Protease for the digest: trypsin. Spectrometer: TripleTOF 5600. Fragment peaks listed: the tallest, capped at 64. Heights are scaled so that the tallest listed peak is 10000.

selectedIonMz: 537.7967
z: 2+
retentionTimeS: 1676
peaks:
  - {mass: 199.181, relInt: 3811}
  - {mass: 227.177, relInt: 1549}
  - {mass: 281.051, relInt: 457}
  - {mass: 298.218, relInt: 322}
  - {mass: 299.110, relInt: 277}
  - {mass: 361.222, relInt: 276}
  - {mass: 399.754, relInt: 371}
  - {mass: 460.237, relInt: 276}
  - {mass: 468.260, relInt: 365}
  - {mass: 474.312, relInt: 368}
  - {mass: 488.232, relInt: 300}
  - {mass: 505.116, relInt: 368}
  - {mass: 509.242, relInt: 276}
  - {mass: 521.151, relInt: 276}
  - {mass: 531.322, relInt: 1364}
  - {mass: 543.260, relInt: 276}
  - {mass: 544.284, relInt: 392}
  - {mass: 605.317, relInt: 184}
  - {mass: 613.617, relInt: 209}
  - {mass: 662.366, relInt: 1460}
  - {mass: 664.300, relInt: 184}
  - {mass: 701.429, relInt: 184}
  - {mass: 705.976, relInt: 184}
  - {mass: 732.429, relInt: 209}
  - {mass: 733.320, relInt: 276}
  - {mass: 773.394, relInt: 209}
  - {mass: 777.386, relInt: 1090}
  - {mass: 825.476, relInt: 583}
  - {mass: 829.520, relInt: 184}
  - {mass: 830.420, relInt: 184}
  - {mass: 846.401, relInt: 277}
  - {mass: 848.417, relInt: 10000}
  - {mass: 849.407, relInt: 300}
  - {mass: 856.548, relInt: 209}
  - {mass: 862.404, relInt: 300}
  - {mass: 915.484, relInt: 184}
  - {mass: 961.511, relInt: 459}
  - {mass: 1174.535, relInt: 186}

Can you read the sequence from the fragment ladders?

The neutral mass calculated from the precursor m/z 537.7967 and charge 2+ is 1073.579 Da.

The y series goes from the C-terminus, and its starting value is water plus a proton (19.018):
y ion 361.222: +342.204 = residues not identified by this step
y ion 474.312: +113.090 = L/I
y ion 531.322: +57.010 = G
y ion 662.366: +131.044 = M
y ion 777.386: +115.020 = D
y ion 848.417: +71.031 = A
y ion 961.511: +113.094 = L/I
Step from the final y ion to the whole peptide (MH+): 113.08 = L/I

b series | from N-terminus | start H+ (1.007):
b2 227.177: +226.170 = tentatively L/I + L/I
b3 298.218: +71.041 = A
b5 544.284: +246.066 = a gap, perhaps D + M

Together the steps give LLADMGL[342.204 Da], with each open stretch written as its mass. L stands for leucine or isoleucine, which have the same mass.

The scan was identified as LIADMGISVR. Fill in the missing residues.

The gap of 342.204 is SVR, calculated 342.202.
Its calculated mass is 1073.590 Da, and the precursor gives 1073.579.

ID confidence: confident
Matched peaks:
a2: 199.181
b2: 227.177
b3: 298.218
y3: 361.222
y4: 474.312
y5: 531.322
b5: 544.284
y6: 662.366
y7: 777.386
y8-H2O: 830.420
y8: 848.417
y8 M+1: 849.407
y9: 961.511